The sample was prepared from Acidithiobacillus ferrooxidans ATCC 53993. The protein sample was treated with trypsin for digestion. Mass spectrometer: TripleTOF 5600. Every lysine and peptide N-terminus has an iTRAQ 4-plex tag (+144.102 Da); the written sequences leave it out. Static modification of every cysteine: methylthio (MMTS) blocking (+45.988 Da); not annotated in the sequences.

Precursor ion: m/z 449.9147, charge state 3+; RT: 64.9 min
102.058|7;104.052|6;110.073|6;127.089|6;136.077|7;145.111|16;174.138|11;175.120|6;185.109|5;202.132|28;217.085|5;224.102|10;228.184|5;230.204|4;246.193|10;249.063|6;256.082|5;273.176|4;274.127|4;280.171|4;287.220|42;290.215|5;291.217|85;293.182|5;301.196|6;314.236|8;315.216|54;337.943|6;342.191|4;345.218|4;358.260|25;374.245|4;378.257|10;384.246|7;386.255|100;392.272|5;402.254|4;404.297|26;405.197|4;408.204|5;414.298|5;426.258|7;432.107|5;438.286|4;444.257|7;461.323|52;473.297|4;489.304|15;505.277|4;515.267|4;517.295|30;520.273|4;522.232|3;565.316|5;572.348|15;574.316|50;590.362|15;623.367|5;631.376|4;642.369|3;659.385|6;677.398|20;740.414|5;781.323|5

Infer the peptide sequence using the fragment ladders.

The uncharged mass of the precursor at m/z 449.9147 (3+) is 1346.722 Da.

The y series goes from the C-terminus, and its starting value is water plus a proton (19.018):
y1 291.217: +272.199 = K(+144.10)
y2 404.297: +113.080 = L/I
y3 461.323: +57.026 = G
y4 590.362: +129.039 = E
y5 677.398: +87.036 = S
Remaining mass between the last y ion and MH+: 670.33 = a gap of unknown composition

b-ion ladder, read starting at the N-terminus, from a single proton (1.007):
b1 202.132: +201.125 = G with the terminal +144.10
b2 315.216: +113.084 = L/I
b3 386.255: +71.039 = A
b4 517.295: +131.040 = M
b5 574.316: +57.021 = G

From b 574.316, y 677.398 and the neutral mass: 97.02 = P

GIAMGPSEGLK is the matched peptide, and its calculated mass is 1346.747 Da. The steps do not tell L from I, so the letters chosen there are not shown by the ladders.

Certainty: 99%
Labelled peaks:
y1: 291.22
y2: 404.30
y3: 461.32
y4: 590.36
y5: 677.40
b1: 202.13
b2: 315.22
b3: 386.26
b4: 517.30
b5: 574.32
y4-H2O: 572.35
y5-H2O: 659.39
y10-NH3²⁺: 565.32
a1: 174.14
a2: 287.22
a3: 358.26
immonium M: 104.05
tag ion: 145.11